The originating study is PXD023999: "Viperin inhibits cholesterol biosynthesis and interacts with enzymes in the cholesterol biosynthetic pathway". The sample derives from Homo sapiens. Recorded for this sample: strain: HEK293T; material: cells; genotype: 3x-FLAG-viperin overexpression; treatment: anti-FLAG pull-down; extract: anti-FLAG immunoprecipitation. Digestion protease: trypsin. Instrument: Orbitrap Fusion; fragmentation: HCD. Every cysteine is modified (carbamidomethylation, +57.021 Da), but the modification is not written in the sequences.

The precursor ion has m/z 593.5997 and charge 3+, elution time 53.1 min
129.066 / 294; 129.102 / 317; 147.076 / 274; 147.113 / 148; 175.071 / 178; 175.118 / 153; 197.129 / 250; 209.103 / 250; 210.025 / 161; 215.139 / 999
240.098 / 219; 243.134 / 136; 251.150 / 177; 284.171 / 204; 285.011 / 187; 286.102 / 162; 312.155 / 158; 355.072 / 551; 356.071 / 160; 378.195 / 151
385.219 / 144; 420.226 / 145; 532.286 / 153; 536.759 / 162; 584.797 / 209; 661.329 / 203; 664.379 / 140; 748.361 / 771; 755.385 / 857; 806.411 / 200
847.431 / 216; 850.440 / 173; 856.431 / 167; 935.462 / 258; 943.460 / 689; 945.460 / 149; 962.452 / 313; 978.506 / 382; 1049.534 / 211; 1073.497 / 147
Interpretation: SSEEQQQDVSEFTHK, probability 0.99
Formula: C73H111N21O31; Calculated mass: 1777.7755 Da; Error: +1.0 ppm; Share of listed intensity explained: 31%; Organism: Homo sapiens; Measured neutral mass: 1777.777 Da
Peaks accounted for: 129.102: y1-H2O, 147.076: a2, 147.113: y1, 175.071: b2, 284.171: y2, 286.102: b3-H2O, 385.219: y3, 532.286: y4, 536.759: y9-H2O++, 661.329: y5, 748.361: y6, 847.431: y7, 962.452: y8, 1073.497: y9-NH3